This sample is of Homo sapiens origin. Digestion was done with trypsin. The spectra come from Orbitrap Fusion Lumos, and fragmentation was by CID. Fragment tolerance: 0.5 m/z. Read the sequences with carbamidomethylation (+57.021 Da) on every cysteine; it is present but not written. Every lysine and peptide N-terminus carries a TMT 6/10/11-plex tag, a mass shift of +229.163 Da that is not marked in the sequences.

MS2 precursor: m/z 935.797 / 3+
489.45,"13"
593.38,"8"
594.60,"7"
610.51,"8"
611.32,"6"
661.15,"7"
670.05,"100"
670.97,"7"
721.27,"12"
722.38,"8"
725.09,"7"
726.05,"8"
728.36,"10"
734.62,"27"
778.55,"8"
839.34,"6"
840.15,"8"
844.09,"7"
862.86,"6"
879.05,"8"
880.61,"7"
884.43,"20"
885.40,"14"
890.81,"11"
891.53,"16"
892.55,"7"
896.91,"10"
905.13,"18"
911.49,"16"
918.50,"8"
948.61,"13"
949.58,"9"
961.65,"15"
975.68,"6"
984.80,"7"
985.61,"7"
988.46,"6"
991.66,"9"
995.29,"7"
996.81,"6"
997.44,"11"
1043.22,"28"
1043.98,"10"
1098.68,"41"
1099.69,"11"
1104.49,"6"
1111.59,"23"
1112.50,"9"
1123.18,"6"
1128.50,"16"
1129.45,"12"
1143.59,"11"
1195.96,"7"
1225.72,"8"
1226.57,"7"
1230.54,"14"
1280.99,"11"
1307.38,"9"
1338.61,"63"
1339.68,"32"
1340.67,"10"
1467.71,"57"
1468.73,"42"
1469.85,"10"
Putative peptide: NFADTLGYNIEPIMLYQDMTAR
Assignment confidence: very high
Alternatives: nothing close
Chemical formula: C122[13C]4H194N29[15N]O38S2
Matched intensity: 60%
Backbone bonds with an ion: 12 of 21
Species: Homo sapiens
Ion assignments:
489.45,"13" [unknown]
593.38,"8" [y5+]
594.60,"7" [unknown]
610.51,"8" [unknown]
611.32,"6" [unknown]
661.15,"7" [unknown]
670.05,"100" [y11++]
670.97,"7" [unknown]
721.27,"12" [y6+]
722.38,"8" [unknown]
725.09,"7" [unknown]
726.05,"8" [unknown]
728.36,"10" [unknown]
734.62,"27" [y12++ or b11++]
778.55,"8" [unknown]
839.34,"6" [unknown]
840.15,"8" [unknown]
844.09,"7" [unknown]
862.86,"6" [unknown]
879.05,"8" [unknown]
880.61,"7" [unknown]
884.43,"20" [y7+]
885.40,"14" [y7+ isotope]
890.81,"11" [unknown]
891.53,"16" [b6+]
892.55,"7" [b6+ isotope]
896.91,"10" [unknown]
905.13,"18" [b14++]
911.49,"16" [unknown]
918.50,"8" [unknown]
948.61,"13" [b7+]
949.58,"9" [b7+ isotope]
961.65,"15" [b15++]
975.68,"6" [unknown]
984.80,"7" [unknown]
985.61,"7" [unknown]
988.46,"6" [unknown]
991.66,"9" [unknown]
995.29,"7" [unknown]
996.81,"6" [unknown]
997.44,"11" [y8+]
1043.22,"28" [b16++]
1043.98,"10" [unknown]
1098.68,"41" [unknown]
1099.69,"11" [unknown]
1104.49,"6" [unknown]
1111.59,"23" [b8+]
1112.50,"9" [b8+ isotope]
1123.18,"6" [unknown]
1128.50,"16" [y9+]
1129.45,"12" [y9+ isotope]
1143.59,"11" [unknown]
1195.96,"7" [unknown]
1225.72,"8" [b9+]
1226.57,"7" [b9+ isotope]
1230.54,"14" [b19++]
1280.99,"11" [b20++]
1307.38,"9" [b21-H2O++]
1338.61,"63" [y11+]
1339.68,"32" [y11+ isotope]
1340.67,"10" [unknown]
1467.71,"57" [y12+ or b11+]
1468.73,"42" [unknown]
1469.85,"10" [unknown]